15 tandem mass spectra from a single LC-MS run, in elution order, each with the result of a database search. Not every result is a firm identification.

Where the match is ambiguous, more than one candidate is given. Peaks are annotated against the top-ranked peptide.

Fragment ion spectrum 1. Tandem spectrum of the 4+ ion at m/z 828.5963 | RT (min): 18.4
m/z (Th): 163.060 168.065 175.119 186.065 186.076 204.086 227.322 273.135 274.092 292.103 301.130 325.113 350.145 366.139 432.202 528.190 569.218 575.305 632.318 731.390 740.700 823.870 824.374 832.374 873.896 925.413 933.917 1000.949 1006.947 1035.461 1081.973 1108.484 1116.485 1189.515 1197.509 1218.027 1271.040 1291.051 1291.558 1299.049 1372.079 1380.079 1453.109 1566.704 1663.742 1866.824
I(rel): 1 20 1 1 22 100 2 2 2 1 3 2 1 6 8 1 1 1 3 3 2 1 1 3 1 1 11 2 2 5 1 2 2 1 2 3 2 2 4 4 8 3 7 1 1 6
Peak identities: y1 = 175.119, y3 = 432.202, y5 = 632.318, y6 = 731.390, b2 = 301.130, a2 = 273.135, oxonium HexNAc-2H2O = 168.065, oxonium HexNAc-H2O = 186.076, oxonium HexNAc = 204.086, oxonium HexHexNAc = 366.139, oxonium Hex2HexNAc = 528.190, Y0^2+ = 832.374, Y1^2+ = 933.917, Y1+Fuc^2+ = 1006.947, Y2^2+ = 1035.461, Y2+Fuc^2+ = 1108.484, Y3^2+ = 1116.485, Y4^2+ = 1197.509, Y0 = 1663.742, Y1 = 1866.824
Best candidate: HYTNSSQDVTVPC[Carbamidomethyl]R with an N-glycan of about 1648 Da, composition not settled, 90%
Measured neutral mass: 3310.356 Da

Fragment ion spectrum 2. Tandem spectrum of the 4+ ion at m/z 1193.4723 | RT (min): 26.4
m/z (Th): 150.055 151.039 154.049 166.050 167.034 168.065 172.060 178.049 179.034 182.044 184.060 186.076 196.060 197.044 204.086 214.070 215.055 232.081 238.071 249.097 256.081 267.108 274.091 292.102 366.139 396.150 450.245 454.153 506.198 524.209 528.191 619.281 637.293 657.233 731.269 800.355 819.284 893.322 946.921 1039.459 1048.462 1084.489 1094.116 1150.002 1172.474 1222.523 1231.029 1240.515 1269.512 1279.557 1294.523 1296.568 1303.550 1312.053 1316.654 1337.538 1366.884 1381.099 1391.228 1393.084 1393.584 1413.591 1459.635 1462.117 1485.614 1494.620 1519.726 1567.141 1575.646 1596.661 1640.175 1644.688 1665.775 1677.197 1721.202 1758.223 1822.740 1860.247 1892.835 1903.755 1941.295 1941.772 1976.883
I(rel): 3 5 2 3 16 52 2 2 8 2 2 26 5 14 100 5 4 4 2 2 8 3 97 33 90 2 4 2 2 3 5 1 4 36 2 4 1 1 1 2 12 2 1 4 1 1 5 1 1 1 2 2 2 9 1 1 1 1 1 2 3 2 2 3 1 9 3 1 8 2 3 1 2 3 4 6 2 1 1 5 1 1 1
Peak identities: y3 = 450.245, b2 = 267.108, b3 = 396.150, b5 = 524.209, b6 = 637.293, b7 = 800.355, b2-18 = 249.097, b5-18 = 506.198, b6-18 = 619.281, oxonium HexNAc-2H2O = 168.065, oxonium HexNAc-H2O = 186.076, oxonium HexNAc = 204.086, oxonium NeuAc-H2O = 274.091, oxonium NeuAc = 292.102, oxonium HexHexNAc = 366.139, oxonium Hex2HexNAc = 528.191, oxonium HexHexNAcNeuAc = 657.233, Y0^2+ = 946.921, Y1^2+ = 1048.462, Y2^2+ = 1150.002, Y3^2+ = 1231.029, Y4^2+ = 1312.053, Y5^2+ = 1393.084, Y0 = 1892.835, Y5^2+ 13C = 1393.584
Best candidate: EHEGAIYPDNTTDFQR with an N-glycan of about 2878 Da, composition not settled, 90%
Measured neutral mass: 4769.860 Da

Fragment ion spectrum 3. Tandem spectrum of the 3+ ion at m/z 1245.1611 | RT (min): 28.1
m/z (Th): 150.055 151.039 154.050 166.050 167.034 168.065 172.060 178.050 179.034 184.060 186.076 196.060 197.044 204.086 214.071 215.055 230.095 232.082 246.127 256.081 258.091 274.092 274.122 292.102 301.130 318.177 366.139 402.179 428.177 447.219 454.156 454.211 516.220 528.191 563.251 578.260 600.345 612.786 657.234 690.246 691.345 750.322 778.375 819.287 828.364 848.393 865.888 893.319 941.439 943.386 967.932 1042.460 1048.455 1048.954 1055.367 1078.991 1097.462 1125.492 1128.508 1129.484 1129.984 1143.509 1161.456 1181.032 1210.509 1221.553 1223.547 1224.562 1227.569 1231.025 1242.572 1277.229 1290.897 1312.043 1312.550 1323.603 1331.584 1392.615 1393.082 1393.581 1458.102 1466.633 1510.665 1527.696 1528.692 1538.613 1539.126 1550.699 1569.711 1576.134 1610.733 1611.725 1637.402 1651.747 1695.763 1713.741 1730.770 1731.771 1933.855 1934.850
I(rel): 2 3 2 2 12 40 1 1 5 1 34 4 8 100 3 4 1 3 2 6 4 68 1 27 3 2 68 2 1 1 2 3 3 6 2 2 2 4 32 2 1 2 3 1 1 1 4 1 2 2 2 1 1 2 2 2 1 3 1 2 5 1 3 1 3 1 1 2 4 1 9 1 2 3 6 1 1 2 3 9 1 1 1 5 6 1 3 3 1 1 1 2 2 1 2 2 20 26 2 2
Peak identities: y3 = 318.177, y4 = 447.219, y5 = 578.260, y6 = 691.345, y7 = 778.375, y8 = 941.439, b2 = 274.122, b3 = 402.179, b6 = 750.322, b10 = 1210.509, a2 = 246.127, oxonium HexNAc-2H2O = 168.065, oxonium HexNAc-H2O = 186.076, oxonium HexNAc = 204.086, oxonium NeuAc-H2O = 274.092, oxonium NeuAc = 292.102, oxonium HexHexNAc = 366.139, oxonium Hex2HexNAc = 528.191, oxonium HexHexNAcNeuAc = 657.234, Y1^2+ = 865.888, Y3^2+ = 1048.455, Y4^2+ = 1129.484, Y0 = 1527.696, Y1 = 1730.770, Y2 = 1933.855, Y3^2+ 13C = 1048.954, Y4^2+ 13C = 1129.984, Y0 13C = 1528.692, Y1 13C = 1731.771, Y2 13C = 1934.850
Best candidate: C[Carbamidomethyl]IQAN[Glycan:HexNAc4Hex5NeuAc2]YSLMENGK isolated at M+1, 90%
Mods: carbamidomethylation on C1 and an N-glycan of composition HexNAc4Hex5NeuAc2 on N5 | Bond coverage: 8 of 12 | Measured neutral mass: 3732.461 Da (M+1 peak) | Order not shown by the fragments: C1-I2, A4-N5, N11-K13

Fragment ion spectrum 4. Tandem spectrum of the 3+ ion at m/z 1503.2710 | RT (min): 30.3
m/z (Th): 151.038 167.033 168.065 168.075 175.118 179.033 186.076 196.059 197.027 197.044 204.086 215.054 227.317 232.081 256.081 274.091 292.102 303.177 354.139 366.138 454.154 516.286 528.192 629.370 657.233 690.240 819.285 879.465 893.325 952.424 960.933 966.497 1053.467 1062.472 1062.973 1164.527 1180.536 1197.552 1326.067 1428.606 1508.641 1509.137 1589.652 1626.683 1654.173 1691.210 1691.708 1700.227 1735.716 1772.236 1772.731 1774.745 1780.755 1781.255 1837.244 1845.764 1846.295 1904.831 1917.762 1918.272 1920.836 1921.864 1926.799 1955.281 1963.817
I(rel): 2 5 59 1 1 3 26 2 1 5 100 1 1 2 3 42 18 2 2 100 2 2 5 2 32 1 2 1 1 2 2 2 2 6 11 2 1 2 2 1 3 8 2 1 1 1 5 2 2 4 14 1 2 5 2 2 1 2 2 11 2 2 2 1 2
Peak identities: y1 = 175.118, y2 = 303.177, y4 = 516.286, y5 = 629.370, y7 = 879.465, y8 = 966.497, b3-17 = 354.139, oxonium HexNAc-2H2O = 168.065, oxonium HexNAc-H2O = 186.076, oxonium HexNAc = 204.086, oxonium NeuAc-H2O = 274.091, oxonium NeuAc = 292.102, oxonium HexHexNAc = 366.138, oxonium Hex2HexNAc = 528.192, oxonium HexHexNAcNeuAc = 657.233, Y0^2+ = 960.933, Y1^2+ = 1062.472, Y4^2+ = 1326.067, Y1^2+ 13C = 1062.973
Best candidate: QNQC[Carbamidomethyl]FYNSSYLNVQR, glycosylated (about 2587 Da of glycan, composition uncertain), 90%
Measured neutral mass: 4506.791 Da

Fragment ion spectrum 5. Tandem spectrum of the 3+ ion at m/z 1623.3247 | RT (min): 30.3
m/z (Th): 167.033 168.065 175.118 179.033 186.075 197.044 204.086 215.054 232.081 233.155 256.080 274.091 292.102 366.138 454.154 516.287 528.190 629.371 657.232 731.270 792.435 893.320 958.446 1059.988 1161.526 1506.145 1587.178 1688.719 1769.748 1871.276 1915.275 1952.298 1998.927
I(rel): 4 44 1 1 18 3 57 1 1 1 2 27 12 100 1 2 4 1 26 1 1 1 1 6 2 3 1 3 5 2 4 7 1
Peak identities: y1 = 175.118, y4 = 516.287, y5 = 629.371, y6 = 792.435, oxonium HexNAc-2H2O = 168.065, oxonium HexNAc-H2O = 186.075, oxonium HexNAc = 204.086, oxonium NeuAc-H2O = 274.091, oxonium NeuAc = 292.102, oxonium HexHexNAc = 366.138, oxonium Hex2HexNAc = 528.190, oxonium HexHexNAcNeuAc = 657.232, Y0^2+ = 958.446, Y1^2+ = 1059.988, Y2^2+ = 1161.526
Best candidate: QDQC[Carbamidomethyl]IYNTTYLNVQR carrying about 2952 Da of N-glycan of unsettled composition, 90%
Measured neutral mass: 4866.952 Da

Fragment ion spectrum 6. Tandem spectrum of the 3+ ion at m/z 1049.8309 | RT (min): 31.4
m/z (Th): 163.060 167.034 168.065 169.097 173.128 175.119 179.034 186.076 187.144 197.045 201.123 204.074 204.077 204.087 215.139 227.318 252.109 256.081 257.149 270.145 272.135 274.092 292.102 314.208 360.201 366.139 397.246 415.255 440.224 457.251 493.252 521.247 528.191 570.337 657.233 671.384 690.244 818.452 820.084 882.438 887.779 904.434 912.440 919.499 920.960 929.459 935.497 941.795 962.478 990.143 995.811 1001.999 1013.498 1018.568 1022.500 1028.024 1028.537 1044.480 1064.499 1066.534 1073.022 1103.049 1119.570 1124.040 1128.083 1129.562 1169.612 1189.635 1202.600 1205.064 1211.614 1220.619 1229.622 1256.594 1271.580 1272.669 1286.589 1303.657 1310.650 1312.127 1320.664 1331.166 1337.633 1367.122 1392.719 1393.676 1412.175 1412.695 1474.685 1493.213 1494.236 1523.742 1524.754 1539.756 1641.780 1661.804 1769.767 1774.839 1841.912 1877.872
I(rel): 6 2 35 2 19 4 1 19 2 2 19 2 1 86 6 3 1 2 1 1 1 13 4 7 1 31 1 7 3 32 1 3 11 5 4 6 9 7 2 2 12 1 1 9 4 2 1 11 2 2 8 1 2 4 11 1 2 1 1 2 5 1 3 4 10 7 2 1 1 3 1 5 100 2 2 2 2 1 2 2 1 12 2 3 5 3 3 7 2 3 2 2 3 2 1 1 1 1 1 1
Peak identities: y1 = 175.119, y3 = 360.201, y4 = 457.251, y5 = 570.337, y6 = 671.384, y7 = 818.452, y8 = 919.499, y9 = 1018.568, y11 = 1189.635, y12 = 1320.664, y17^2+ = 920.960, y19^2+ = 1028.024, b2 = 201.123, b3 = 314.208, b4 = 415.255, b9 = 935.497, b10 = 1066.534, y2-17 = 272.135, y4-17 = 440.224, y12-17 = 1303.657, y17-17^2+ = 912.440, y18-18^2+ = 962.478, b4-18 = 397.246, a2 = 173.128, oxonium HexNAc-2H2O = 168.065, oxonium HexNAc-H2O = 186.076, oxonium HexNAc = 204.087, oxonium HexHexNAc = 366.139, oxonium Hex2HexNAc = 528.191, Y1^3+ = 820.084, Y2^3+ = 887.779, Y3^3+ = 941.795, Y4^3+ = 995.811, Y0^2+ = 1128.083, Y1^2+ = 1229.622, Y2^2+ = 1331.166, Y4^2+ = 1493.213, int PA = 169.097, int LT-28 = 187.144, int LT = 215.139, int NH = 252.109, int TPA = 270.145, int PATNH = 521.247
Best candidate: TVLTPATNHMGNVTFTIPANR, glycosylated (about 892 Da of glycan, composition uncertain), 90%
Measured neutral mass: 3146.471 Da

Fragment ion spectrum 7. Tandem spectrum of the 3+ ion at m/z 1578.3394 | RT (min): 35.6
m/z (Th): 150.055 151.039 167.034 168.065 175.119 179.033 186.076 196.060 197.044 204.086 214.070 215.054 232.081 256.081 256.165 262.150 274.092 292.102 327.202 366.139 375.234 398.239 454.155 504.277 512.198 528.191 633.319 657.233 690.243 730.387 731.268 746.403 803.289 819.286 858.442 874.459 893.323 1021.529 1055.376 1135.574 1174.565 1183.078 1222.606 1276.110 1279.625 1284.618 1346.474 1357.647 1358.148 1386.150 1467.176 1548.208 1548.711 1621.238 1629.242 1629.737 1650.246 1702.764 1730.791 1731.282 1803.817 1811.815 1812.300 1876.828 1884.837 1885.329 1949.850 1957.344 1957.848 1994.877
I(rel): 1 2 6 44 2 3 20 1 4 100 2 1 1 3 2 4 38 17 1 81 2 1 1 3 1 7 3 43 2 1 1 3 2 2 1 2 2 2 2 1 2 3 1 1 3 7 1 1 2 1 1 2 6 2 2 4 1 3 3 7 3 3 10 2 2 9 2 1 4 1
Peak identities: y1 = 175.119, y2 = 262.150, y3 = 375.234, y4 = 504.277, y5 = 633.319, y6 = 746.403, y7 = 874.459, y8 = 1021.529, y9 = 1135.574, y10 = 1222.606, y11 = 1279.625, b3 = 256.165, b4 = 327.202, b5 = 398.239, b8 = 730.387, b9 = 858.442, y16-17 = 1803.817, oxonium HexNAc-2H2O = 168.065, oxonium HexNAc-H2O = 186.076, oxonium HexNAc = 204.086, oxonium NeuAc-H2O = 274.092, oxonium NeuAc = 292.102, oxonium HexHexNAc = 366.139, oxonium HexHexNAcFuc = 512.198, oxonium Hex2HexNAc = 528.191, oxonium HexHexNAcNeuAc = 657.233, Y0^2+ = 1183.078, Y1^2+ = 1284.618, Y1+Fuc^2+ = 1357.647, Y2^2+ = 1386.150, Y3^2+ = 1467.176, Y4^2+ = 1548.208, Y5^2+ = 1629.242, Y1+Fuc^2+ 13C = 1358.148, Y4^2+ 13C = 1548.711, Y5^2+ 13C = 1629.737
Best candidate: AALAAFNAQNNGSNFQLEEISR plus an N-glycan near 2368 Da; its composition is open, 90%
Measured neutral mass: 4731.996 Da

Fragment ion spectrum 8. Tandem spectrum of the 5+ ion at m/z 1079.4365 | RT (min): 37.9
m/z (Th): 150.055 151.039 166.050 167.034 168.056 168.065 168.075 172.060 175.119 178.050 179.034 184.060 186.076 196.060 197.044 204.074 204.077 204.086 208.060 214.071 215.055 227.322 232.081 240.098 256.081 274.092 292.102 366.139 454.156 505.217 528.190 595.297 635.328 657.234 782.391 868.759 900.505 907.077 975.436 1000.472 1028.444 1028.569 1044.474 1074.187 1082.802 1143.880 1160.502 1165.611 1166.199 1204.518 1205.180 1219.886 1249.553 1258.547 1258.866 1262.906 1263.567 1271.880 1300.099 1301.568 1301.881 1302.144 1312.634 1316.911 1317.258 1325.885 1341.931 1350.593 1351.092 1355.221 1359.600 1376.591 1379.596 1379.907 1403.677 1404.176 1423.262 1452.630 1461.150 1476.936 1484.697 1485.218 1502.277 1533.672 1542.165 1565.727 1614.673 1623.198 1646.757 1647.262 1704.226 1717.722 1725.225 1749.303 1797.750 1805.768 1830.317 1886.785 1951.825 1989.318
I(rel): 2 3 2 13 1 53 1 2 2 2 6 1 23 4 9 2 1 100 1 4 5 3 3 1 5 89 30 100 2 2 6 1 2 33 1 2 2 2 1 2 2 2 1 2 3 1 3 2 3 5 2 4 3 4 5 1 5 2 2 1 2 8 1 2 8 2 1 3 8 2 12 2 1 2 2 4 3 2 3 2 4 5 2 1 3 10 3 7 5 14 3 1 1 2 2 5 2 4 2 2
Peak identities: y1 = 175.119, y4 = 595.297, y8 = 1000.472, y9 = 1160.502, y11 = 1376.591, b5 = 635.328, b6 = 782.391, b2-17 = 240.098, b4-17 = 505.217, oxonium HexNAc-2H2O = 168.065, oxonium HexNAc-H2O = 186.076, oxonium HexNAc = 204.086, oxonium NeuAc-H2O = 274.092, oxonium NeuAc = 292.102, oxonium HexHexNAc = 366.139, oxonium Hex2HexNAc = 528.190, oxonium HexHexNAcNeuAc = 657.234, Y3^3+ = 1028.444, Y1^2+ = 1359.600, Y2^2+ = 1461.150, Y3^2+ = 1542.165, Y4^2+ = 1623.198, Y5^2+ = 1704.226
Best candidate: QQQHLFGSNVTDC[Carbamidomethyl]SGNFC[Carbamidomethyl]LFR plus an N-glycan near 2878 Da; its composition is open, 90%
Measured neutral mass: 5392.146 Da

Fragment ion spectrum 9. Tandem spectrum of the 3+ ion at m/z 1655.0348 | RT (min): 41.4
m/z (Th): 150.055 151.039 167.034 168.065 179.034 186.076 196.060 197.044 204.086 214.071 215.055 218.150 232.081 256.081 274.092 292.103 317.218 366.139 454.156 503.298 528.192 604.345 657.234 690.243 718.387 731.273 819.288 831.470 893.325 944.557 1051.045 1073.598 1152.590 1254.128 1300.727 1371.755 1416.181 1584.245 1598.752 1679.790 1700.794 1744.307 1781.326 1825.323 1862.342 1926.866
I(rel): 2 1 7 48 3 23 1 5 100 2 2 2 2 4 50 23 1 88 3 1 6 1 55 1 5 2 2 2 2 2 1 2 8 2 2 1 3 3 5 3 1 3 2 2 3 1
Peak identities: y2 = 218.150, y3 = 317.218, y4 = 503.298, y5 = 604.345, y6 = 718.387, y7 = 831.470, y8 = 944.557, y9 = 1073.598, y11 = 1300.727, y12 = 1371.755, oxonium HexNAc-2H2O = 168.065, oxonium HexNAc-H2O = 186.076, oxonium HexNAc = 204.086, oxonium NeuAc-H2O = 274.092, oxonium NeuAc = 292.103, oxonium HexHexNAc = 366.139, oxonium Hex2HexNAc = 528.192, oxonium HexHexNAcNeuAc = 657.234, Y0^2+ = 1051.045, Y1^2+ = 1152.590, Y2^2+ = 1254.128, Y4^2+ = 1416.181
Best candidate: VLSN[Glycan:HexNAc5Hex6NeuAc3]NSDANLELINTWVAK isolated at M+1, 90%
Mods: an N-glycan of composition HexNAc5Hex6NeuAc3 on N4 | Bond coverage: 10 of 18 | Measured neutral mass: 4962.083 Da (M+1 peak) | Order not shown by the fragments: V1-D7, N9-L10, A18-K19

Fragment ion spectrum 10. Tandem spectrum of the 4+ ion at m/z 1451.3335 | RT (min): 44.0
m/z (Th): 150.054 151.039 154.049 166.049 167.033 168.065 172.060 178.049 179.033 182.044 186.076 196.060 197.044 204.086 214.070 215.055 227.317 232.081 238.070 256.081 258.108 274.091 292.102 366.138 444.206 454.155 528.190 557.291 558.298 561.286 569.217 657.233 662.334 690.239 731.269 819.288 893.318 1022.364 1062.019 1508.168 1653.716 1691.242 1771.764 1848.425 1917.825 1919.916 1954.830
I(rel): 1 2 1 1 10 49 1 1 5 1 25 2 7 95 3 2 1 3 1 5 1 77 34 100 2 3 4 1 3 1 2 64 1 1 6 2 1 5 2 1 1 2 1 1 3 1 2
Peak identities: none
Best candidate: unidentified
Measured neutral mass: 5801.305 Da

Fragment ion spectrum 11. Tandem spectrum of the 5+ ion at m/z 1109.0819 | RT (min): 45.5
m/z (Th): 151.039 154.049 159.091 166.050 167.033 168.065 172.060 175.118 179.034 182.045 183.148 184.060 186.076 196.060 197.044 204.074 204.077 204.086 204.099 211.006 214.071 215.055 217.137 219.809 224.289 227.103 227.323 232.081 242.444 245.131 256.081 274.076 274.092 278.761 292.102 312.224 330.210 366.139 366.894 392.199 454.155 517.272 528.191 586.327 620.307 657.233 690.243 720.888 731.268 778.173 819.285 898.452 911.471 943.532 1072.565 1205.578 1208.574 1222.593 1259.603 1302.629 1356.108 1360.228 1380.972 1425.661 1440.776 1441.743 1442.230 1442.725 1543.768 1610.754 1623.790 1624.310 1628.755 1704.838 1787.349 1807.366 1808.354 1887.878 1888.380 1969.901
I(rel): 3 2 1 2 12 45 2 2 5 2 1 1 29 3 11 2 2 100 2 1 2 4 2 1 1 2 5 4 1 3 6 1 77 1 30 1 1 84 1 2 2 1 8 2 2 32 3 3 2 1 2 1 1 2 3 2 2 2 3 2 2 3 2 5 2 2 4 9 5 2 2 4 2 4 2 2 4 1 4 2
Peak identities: y12 = 1222.593, b2 = 245.131, b3 = 392.199, b5 = 620.307, b8 = 943.532, b9 = 1072.565, y12-17 = 1205.578, b13-18 = 1440.776, a2 = 217.137, oxonium HexNAc-2H2O = 168.065, oxonium HexNAc-H2O = 186.076, oxonium HexNAc = 204.086, oxonium NeuAc-H2O = 274.092, oxonium NeuAc = 292.102, oxonium HexHexNAc = 366.139, oxonium Hex2HexNAc = 528.191, oxonium HexHexNAcNeuAc = 657.233, Y1^2+ = 1442.230, Y2^2+ = 1543.768, int EP = 227.103, Y1^2+ 13C = 1442.725
Best candidate: MLFVEPILEVSSLPTTN[Glycan:HexNAc5Hex6NeuAc3]STTNSATK, 90%
Mods: an N-glycan of composition HexNAc5Hex6NeuAc3 on N17 | Bond coverage: 6 of 24 | Measured neutral mass: 5540.373 Da | Order not shown by the fragments: M1-L2, V4-E5, P6-L8, V10-L13, P14-K25

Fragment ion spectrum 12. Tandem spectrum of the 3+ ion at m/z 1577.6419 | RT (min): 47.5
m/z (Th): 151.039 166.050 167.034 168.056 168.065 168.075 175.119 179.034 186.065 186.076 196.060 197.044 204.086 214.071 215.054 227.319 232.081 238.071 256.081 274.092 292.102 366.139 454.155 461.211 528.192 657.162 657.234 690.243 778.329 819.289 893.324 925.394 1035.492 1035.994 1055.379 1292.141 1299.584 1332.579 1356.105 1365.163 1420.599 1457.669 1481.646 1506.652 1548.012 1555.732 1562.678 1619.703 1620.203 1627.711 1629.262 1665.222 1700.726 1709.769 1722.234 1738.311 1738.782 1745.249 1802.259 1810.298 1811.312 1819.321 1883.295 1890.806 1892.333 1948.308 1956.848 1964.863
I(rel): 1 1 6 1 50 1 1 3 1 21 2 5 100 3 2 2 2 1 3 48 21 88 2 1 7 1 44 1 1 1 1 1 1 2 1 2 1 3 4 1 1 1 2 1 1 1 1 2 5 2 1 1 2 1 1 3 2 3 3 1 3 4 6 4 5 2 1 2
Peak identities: y1 = 175.119, y4 = 461.211, y6 = 778.329, y7 = 925.394, y10 = 1332.579, y12 = 1506.652, oxonium HexNAc-2H2O = 168.065, oxonium HexNAc-H2O = 186.076, oxonium HexNAc = 204.086, oxonium HexHexNAc = 366.139, oxonium Hex2HexNAc = 528.192, Y1^2+ = 1356.105, Y4^2+ = 1619.703, Y5^2+ = 1700.726, Y4^2+ 13C = 1620.203
Best candidate: QLEEFLNQSSPFYFWMNGDR, glycosylated (about 2223 Da of glycan, composition uncertain), 90%
Measured neutral mass: 4729.904 Da

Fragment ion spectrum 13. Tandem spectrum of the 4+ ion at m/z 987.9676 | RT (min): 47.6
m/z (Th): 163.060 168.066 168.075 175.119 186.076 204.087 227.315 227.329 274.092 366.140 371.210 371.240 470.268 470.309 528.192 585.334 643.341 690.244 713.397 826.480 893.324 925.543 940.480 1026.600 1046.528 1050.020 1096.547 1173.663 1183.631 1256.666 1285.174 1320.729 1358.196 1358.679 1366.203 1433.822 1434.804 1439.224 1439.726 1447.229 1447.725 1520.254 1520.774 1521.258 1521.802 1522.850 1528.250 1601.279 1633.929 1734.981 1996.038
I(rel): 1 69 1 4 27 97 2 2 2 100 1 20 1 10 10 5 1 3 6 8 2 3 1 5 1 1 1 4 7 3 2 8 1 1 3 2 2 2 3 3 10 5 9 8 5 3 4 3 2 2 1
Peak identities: y1 = 175.119, y3 = 371.240, y4 = 470.309, y5 = 585.334, y6 = 713.397, y7 = 826.480, y8 = 925.543, y9 = 1026.600, y10 = 1173.663, y11 = 1320.729, y12 = 1433.822, y14 = 1633.929, y15 = 1734.981, b6 = 643.341, oxonium HexNAc-2H2O = 168.066, oxonium HexNAc-H2O = 186.076, oxonium HexNAc = 204.087, oxonium HexHexNAc = 366.140, oxonium Hex2HexNAc = 528.192, Y1^2+ = 1183.631, Y2^2+ = 1285.174, Y3^2+ = 1366.203, Y4^2+ = 1447.229, Y5^2+ = 1528.250, Y4^2+ 13C = 1447.725
Best candidate: VSNQTLSLFFTVLQDVPVR with an N-glycan of about 1785 Da, composition not settled, taking the precursor as the M+1 isotope peak, 90%
Measured neutral mass: 3947.841 Da

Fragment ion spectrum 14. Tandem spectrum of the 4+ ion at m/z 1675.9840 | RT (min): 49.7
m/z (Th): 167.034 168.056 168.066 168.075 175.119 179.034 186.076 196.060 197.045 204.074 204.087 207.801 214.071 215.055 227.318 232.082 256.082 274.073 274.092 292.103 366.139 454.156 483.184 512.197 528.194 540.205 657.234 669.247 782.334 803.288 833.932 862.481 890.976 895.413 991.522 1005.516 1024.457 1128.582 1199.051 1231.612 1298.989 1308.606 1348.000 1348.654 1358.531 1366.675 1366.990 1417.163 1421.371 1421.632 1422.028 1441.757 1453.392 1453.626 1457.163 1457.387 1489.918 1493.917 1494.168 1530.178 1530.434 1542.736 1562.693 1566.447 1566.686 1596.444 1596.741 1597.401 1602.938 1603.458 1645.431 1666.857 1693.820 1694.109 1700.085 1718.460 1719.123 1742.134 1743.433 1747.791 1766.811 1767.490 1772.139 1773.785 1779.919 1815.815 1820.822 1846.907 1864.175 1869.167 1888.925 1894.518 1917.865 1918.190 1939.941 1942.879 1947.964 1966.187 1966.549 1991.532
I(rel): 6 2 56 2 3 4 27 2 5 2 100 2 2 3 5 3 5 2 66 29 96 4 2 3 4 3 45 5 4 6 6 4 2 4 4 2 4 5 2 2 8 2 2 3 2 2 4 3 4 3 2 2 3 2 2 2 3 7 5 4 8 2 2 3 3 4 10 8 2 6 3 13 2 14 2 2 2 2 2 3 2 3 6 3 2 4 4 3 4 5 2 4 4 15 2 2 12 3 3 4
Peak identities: y1 = 175.119, y7 = 862.481, y8 = 991.522, y9 = 1128.582, y14 = 1666.857, y14^2+ = 833.932, y17^2+ = 1005.516, b5 = 540.205, b6 = 669.247, b7 = 782.334, b8 = 895.413, b9 = 1024.457, b12 = 1308.606, b16-17 = 1766.811, b30-18^2+ = 1693.820, oxonium HexNAc-2H2O = 168.066, oxonium HexNAc-H2O = 186.076, oxonium HexNAc = 204.087, oxonium NeuAc-H2O = 274.092, oxonium NeuAc = 292.103, oxonium HexHexNAc = 366.139, oxonium HexHexNAcFuc = 512.197, oxonium Hex2HexNAc = 528.194, oxonium HexHexNAcNeuAc = 657.234, Y2^3+ = 1366.675, Y1^2+ = 1947.964, int THDE = 483.184
Best candidate: ADTHDEILEGLNFN[Glycan:HexNAc5Hex6Fuc1NeuAc3]LTEIPEAQIHEGFQELLR isolated at M+2, 90%
Mods: an N-glycan of composition HexNAc5Hex6Fuc1NeuAc3 on N14 | Bond coverage: 12 of 31 | Measured neutral mass: 6699.907 Da (M+2 peak) | Order not shown by the fragments: A1-D5, G10-N12, F13-L15, T16-I18, P19-I23, G26-L31

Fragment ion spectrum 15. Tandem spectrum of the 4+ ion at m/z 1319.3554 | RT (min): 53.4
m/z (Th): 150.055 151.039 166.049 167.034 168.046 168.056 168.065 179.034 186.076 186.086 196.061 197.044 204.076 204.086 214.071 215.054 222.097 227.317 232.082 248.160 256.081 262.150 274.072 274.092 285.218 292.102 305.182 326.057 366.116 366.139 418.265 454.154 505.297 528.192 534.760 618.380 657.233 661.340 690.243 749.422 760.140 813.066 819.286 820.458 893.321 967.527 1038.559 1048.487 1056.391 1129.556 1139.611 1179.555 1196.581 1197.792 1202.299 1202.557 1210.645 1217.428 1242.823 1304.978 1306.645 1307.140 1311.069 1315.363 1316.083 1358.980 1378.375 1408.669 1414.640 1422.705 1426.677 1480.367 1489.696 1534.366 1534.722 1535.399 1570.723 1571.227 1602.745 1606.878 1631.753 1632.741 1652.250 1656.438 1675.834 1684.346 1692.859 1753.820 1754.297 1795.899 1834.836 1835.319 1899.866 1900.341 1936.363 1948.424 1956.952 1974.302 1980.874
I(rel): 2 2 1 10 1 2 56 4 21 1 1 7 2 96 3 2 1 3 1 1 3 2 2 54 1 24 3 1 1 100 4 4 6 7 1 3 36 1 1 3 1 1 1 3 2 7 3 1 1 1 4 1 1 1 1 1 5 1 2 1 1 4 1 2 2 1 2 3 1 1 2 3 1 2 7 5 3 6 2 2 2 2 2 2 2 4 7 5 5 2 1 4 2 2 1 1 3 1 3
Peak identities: none
Best candidate: unidentified
Measured neutral mass: 5273.392 Da

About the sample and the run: Tissue samples come in paired C and N pieces from nine donors (G2–G10), possibly cancer and adjacent normal tissue. Plasma and RB samples were processed in triplicate with additional pretreatment variants (SMSC, RPR). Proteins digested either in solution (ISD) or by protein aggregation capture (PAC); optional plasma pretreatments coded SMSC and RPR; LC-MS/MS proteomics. Conditions of this sample: material: plasma. The sample was digested using trypsin. Fragmentation method: HCD.